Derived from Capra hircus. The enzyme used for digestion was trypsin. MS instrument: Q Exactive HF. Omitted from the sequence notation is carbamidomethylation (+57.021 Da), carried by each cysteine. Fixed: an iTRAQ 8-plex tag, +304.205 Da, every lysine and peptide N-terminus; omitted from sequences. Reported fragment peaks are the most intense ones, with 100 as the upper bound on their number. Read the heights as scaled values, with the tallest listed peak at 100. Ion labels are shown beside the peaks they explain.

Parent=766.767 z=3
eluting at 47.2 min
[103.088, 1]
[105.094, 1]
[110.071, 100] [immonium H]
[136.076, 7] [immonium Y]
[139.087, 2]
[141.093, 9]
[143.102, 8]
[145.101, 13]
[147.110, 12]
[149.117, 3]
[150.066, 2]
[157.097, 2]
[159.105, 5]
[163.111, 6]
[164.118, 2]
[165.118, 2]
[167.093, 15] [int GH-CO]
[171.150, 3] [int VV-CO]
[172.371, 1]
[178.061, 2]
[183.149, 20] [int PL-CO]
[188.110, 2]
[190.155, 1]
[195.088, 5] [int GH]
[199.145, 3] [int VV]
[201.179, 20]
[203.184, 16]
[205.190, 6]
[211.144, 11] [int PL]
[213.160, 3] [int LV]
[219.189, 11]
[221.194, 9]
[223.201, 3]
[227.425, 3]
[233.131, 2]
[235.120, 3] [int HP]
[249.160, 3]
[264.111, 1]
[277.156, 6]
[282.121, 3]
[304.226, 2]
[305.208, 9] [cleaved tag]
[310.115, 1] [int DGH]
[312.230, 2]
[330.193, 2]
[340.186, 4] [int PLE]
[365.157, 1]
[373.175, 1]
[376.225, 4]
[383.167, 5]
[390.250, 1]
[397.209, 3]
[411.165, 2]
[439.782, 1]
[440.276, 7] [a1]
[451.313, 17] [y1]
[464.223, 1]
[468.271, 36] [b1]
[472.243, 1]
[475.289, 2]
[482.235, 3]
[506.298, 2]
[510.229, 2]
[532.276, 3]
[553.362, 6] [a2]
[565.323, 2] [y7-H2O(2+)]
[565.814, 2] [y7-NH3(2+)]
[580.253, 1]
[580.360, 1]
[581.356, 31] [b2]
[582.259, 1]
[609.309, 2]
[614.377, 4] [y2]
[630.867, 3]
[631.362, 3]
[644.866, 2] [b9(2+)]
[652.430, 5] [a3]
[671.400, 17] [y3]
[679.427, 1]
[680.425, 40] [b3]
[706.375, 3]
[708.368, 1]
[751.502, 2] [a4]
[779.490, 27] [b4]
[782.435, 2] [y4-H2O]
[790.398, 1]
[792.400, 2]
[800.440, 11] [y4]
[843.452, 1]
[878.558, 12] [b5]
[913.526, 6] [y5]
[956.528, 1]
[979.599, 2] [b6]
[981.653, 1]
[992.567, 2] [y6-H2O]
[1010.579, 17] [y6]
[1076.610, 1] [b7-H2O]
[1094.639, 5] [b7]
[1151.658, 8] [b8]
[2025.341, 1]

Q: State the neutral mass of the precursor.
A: Subtract 1.00728 from the m/z and multiply the result by 3: 2297.279 Da.

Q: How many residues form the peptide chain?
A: Residues: 15.

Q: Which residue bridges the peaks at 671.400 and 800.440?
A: That is a gap of 129.040, so it matches glutamate (E) (residue mass 129.043).

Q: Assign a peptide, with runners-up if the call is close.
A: YLVVVTDGHPLEGYK - very strong, 99%

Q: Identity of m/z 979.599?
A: The identity of the m/z 979.599 peak is b6: the first 6 residues (YLVVVT), charge 1+.

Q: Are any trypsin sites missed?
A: Missed sites: 0.

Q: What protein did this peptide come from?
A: Collagen type VI alpha 2 chain (COL6A2, A0A8C2P5N3), residues 152 to 166; the same sequence is also encoded elsewhere (other genes: 2).

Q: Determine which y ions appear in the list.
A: y1, y2, y3, y4, y5 and y6.